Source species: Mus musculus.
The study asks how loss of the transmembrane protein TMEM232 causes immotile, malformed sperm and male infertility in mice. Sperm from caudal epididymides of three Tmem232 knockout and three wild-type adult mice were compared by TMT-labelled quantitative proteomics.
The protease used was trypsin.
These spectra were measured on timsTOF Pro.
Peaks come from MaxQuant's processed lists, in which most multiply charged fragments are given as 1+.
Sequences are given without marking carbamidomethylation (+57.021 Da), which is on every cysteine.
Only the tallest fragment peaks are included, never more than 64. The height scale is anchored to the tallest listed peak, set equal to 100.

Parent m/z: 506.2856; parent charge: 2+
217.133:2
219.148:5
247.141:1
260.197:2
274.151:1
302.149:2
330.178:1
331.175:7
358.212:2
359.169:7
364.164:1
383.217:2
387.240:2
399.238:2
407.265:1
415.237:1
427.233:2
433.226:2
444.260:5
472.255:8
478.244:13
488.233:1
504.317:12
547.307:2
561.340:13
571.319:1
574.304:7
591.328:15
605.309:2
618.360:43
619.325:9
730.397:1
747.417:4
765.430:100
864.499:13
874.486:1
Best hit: FVFGGPFLK (almost certain)
Calculated monoisotopic mass: 1010.5589 Da
Mass error: -2.3 ppm
Bond coverage: 7 of 8
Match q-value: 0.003
Source protein: Carboxylesterase 5A (Ces5a, Q6AW46)
Residues: 460-468
Organism: Mus musculus
Precursor neutral mass: 1010.557 Da
Order taken from the database: L8-K9
Peak identities:
219.148 → a2+
260.197 → y2+
302.149 → internal-GPF
358.212 → internal-PFL
359.169 → internal-FGGP
383.217 → y7++
407.265 → y3+
415.237 → internal-GPFL
433.226 → b4-H2O+
504.317 → y4+
561.340 → y5+
605.309 → b6+
618.360 → y6+
765.430 → y7+
864.499 → y8+